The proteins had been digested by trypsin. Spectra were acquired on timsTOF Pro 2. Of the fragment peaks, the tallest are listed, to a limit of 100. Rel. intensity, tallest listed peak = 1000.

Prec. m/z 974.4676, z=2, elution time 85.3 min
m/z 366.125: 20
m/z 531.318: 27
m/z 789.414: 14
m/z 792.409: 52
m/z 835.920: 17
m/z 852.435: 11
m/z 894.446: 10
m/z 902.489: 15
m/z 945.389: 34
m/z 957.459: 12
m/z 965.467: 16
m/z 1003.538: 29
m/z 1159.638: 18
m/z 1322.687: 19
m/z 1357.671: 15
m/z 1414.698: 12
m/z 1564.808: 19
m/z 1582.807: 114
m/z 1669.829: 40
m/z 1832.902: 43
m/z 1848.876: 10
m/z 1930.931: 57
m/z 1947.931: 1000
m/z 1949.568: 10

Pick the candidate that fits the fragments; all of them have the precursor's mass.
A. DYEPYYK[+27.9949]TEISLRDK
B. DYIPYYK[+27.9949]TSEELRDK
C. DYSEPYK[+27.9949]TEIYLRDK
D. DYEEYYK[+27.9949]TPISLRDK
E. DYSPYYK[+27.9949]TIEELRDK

E
Looking at matched b and y ions, we get 3 for A, 4 for B, 5 for C, 3 for D and 11 for E.

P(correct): 0.90
Peaks accounted for: b3 (366.125), y4 (531.318), y6 (789.414), y7 (902.489), b7 (945.389), precursor-H2O++ (965.467), y8 (1003.538), y9 (1159.638), y10 (1322.687), y12-H2O (1564.808), y12 (1582.807), y13 (1669.829), y14 (1832.902), precursor (1947.931)